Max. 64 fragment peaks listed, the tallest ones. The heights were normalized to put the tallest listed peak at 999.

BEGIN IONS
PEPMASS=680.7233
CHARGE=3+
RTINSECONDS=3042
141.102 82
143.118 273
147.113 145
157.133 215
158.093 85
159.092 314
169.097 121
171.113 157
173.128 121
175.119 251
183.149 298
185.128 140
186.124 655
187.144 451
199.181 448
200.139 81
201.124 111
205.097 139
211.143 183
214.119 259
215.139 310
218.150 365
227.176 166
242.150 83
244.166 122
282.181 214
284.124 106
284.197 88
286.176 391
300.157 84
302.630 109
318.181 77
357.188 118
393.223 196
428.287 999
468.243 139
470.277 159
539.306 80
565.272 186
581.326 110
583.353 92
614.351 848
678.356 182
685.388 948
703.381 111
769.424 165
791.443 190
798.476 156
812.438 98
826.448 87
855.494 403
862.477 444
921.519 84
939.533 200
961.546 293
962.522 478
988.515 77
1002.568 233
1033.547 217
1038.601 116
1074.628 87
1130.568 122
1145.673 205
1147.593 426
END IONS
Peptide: LIWGLEGLGVFGLAGEPIAK
Confidence: confident, 99%
Competing matches: none in contention
Elemental formula: C98H154N22O25
Explained intensity: 44%
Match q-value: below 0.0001
Source protein: 3'(2'),5'-bisphosphate nucleotidase 1 (A0A068Y375)
Residues: 179-198
Protein's organism: Echinococcus multilocularis
Stretches of unproven order: W3-G4, L5-G7, L8-G9, G15-E16, P17-I18
Assignments: 147.113 y1, 159.092 Imm-W, 199.181 a2, 200.139 y2-H2O, 201.124 y2-NH3, 218.150 y2, 227.176 b2, 242.150 int. GLA, 282.181 int. PIA, 284.124 int. GEP, 300.157 int. GLE, 318.181 int. FGL, 428.287 y4, 470.277 b4, 614.351 y6, 685.388 y7, 769.424 b7, 798.476 y8, 855.494 y9, 921.519 b9-H2O, 939.533 b9, 1002.568 y10, 1038.601 b10

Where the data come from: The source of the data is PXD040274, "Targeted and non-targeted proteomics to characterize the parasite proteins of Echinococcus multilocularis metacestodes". Sample species: Echinococcus multilocularis. Conditions of this sample: material: metacestode vesicle tissue; method: nanoLC C18, Q Exactive, data-dependent label-free. Enzyme: trypsin. Fragmented by HCD.